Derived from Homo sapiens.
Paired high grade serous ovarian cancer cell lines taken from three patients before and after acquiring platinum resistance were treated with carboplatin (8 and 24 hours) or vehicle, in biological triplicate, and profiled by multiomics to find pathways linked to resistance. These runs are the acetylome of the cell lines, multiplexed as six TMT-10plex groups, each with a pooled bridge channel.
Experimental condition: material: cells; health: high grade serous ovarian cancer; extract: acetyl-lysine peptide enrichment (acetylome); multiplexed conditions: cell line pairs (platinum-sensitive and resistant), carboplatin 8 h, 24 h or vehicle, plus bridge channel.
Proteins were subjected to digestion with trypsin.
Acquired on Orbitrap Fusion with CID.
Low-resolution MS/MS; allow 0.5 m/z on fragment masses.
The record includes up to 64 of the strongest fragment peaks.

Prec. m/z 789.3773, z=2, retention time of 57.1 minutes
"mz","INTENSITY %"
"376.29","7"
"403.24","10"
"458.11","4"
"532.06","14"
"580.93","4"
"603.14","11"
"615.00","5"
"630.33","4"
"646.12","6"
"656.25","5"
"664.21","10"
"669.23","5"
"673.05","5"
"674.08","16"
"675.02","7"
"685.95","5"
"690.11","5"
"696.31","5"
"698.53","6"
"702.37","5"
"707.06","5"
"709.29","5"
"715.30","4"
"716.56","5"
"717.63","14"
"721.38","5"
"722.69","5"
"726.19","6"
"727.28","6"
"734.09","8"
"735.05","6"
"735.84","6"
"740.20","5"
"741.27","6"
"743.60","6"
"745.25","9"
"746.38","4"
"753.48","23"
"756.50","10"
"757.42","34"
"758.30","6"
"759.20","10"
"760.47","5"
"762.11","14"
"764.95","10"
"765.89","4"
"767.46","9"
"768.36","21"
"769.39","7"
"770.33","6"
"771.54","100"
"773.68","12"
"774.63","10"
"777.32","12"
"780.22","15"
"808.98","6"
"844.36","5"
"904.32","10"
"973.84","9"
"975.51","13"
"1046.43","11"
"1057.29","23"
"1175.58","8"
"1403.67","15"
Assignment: (ac)-SQAEFEK(ac)AAEEVR (confidence 0.99)
Elemental formula: C67H104N18O26
Theoretical neutral mass: 1576.7369 Da
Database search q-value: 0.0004
Source protein: Acyl-CoA-binding protein (DBI, P07108)
Species: Homo sapiens
Stretches of unproven order: S1-E4, F5-E6, E11-V12
Annotated peaks: 403.24 [y3] | 532.06 [y4] | 603.14 [y5] | 674.08 [y6] | 844.36 [y7] | 458.11 [b4] | 734.09 [b6] | 904.32 [b7] | 975.51 [b8] | 1046.43 [b9] | 1175.58 [b10] | 1403.67 [b12] | 656.25 [y6-H2O] | 780.22 [p-H2O²⁺] | 675.02 [y6+i]